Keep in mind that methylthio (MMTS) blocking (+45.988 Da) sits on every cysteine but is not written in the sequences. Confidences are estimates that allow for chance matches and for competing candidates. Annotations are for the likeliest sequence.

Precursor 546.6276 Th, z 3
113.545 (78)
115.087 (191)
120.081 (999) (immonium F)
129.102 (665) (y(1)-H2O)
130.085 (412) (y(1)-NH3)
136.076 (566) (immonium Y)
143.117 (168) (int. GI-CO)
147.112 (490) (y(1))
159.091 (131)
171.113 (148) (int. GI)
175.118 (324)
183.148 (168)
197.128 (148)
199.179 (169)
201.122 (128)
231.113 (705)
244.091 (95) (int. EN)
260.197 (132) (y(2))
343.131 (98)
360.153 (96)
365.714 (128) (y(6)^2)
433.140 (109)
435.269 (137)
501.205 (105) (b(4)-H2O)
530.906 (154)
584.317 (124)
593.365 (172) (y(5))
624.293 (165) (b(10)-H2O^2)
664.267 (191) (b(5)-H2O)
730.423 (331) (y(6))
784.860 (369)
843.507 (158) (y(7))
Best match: QFENYLLHYGIIK
Certainty: strong
Modified residues: none
Calculated mass: 1636.8613 Da
Explained intensity: 61%
Protein: Protein kinase-like protein SCY1 (SCY1, P53009)
Protein positions: 54-66
Order taken from the database: Q1-L6, Y9-I11

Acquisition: Source species: Saccharomyces cerevisiae. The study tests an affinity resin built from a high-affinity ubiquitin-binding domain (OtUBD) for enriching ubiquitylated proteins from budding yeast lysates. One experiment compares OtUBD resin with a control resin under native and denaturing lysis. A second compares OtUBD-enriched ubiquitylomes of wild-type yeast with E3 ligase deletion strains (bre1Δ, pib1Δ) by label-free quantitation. The sample: material: whole cell lysate, affinity pulldown eluate; medium: YPD; time: mid-exponential phase. Proteins were subjected to digestion with trypsin. Acquisition instrument: Q Exactive.